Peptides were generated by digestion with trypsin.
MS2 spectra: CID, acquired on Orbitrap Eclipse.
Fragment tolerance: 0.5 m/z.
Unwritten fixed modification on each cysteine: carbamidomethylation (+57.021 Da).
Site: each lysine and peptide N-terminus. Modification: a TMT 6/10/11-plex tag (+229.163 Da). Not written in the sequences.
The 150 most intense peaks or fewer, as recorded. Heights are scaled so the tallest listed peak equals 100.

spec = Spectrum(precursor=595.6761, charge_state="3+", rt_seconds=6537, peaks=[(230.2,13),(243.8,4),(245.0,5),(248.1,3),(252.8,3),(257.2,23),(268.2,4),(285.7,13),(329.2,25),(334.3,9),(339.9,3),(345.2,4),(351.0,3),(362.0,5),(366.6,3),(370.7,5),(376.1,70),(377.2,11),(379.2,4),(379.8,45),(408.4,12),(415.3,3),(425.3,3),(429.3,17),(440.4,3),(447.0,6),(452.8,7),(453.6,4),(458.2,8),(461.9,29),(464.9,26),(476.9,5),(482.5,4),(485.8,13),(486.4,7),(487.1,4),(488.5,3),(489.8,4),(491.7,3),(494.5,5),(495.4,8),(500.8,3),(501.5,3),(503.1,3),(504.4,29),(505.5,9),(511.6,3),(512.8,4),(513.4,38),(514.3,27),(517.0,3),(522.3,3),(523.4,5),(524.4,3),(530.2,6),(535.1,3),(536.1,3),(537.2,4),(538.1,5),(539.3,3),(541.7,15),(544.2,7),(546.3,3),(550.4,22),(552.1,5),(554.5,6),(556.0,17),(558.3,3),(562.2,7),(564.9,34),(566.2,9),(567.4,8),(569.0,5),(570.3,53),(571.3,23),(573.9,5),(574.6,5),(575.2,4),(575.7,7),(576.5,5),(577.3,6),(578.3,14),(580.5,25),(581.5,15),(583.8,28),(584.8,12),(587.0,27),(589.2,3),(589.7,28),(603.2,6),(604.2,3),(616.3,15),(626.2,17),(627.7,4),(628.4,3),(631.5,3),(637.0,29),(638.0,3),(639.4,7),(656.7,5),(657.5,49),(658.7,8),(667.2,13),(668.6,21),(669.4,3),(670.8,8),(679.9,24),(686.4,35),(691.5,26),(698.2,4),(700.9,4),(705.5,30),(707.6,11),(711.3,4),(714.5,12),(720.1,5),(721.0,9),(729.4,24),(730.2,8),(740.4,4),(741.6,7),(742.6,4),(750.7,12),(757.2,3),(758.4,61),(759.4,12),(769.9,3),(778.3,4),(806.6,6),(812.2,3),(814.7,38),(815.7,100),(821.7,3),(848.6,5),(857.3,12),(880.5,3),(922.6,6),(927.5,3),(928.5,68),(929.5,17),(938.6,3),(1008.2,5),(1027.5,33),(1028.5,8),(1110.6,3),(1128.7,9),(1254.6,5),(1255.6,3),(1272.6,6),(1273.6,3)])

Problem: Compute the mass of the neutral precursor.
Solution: 1784.006 Da, from (m/z − 1.00728) × 3.

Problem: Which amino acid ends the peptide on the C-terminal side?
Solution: Lysine, written K.

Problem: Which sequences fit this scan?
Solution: DIIDELVTSGHK
Match confidence: very strong, 99%

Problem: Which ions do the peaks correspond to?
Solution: 376.1 y1; 513.4 y2; 257.2 y2(2+); 570.3 y3; 285.7 y3(2+); 657.5 y4; 329.2 y4(2+); 758.4 y5; 379.8 y5(2+); 857.3 y6; 429.3 y6(2+); 485.8 y7(2+); 550.4 y8(2+); 721.0 y11(2+); 345.2 b1; 458.2 b2; 686.4 b4; 928.5 b6; 464.9 b6(2+); 1027.5 b7; 1128.7 b8; 564.9 b8(2+); 1272.6 b10; 637.0 b10(2+); 705.5 b11(2+); 556.0 b8-H2O(2+); 589.7 precursor-H2O(3+); 377.2 y1+i; 658.7 y4+i; 759.4 y5+i; 929.5 b6+i; 1028.5 b7+i; 1273.6 b10+i

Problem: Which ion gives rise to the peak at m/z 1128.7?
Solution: The identity of the m/z 1128.7 peak is b8: the first 8 residues (DIIDELVT), charge 1+.

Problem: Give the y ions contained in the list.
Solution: y1, y2, y3, y4, y5, y6, y7, y8 and y11.

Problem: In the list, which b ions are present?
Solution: b1, b2, b4, b6, b7, b8, b10 and b11.